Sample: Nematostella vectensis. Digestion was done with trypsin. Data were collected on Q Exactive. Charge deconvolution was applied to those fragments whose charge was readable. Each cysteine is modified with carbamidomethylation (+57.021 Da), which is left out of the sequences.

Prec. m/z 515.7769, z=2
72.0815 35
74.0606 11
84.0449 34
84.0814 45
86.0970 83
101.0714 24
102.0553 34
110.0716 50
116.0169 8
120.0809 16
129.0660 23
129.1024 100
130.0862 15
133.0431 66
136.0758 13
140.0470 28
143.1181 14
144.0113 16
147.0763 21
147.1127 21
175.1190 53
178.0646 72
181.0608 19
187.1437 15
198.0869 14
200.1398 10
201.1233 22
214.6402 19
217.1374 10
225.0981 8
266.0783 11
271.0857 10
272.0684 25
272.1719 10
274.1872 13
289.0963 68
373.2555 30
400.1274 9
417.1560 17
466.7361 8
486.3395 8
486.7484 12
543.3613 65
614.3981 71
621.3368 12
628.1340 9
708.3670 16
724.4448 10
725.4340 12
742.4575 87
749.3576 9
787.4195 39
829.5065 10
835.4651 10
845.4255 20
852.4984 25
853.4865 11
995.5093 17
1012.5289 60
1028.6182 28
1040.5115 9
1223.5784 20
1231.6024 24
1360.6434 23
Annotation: 72.0815 (immonium V), 84.0449 (immonium Q-17), 86.0970 (immonium L/I), 101.0714 (immonium Q), 133.0431 (a1), 175.1190 (y1), 271.0857 (b2-18), 272.0684 (b2-17), 274.1872 (y2), 289.0963 (b2), 373.2555 (y3), 400.1274 (b3-17), 417.1560 (b3), 486.3395 (y4), 543.3613 (y5), 614.3981 (y6), 725.4340 (y7-17), 742.4575 (y7), 853.4865 (y8-17)
Assignment: CQQAGIVVR
Confidence: almost certain, 99%
Mods: only the fixed ones; Elemental formula: C42H75N15O13S; Theoretical neutral mass: 1029.5389 Da; Precursor error: +0.3 ppm; Share of listed intensity explained: 42%; Backbone bonds with an ion: 7 of 8; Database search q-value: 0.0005; Protein: Cation-transporting P-type ATPase N-terminal domain-containing protein (NEMVEDRAFT_v1g166011, A7S3I0); Position in protein: 671-679; Measured neutral mass: 1029.539 Da; Order not fixed by the main ion series: C1-Q2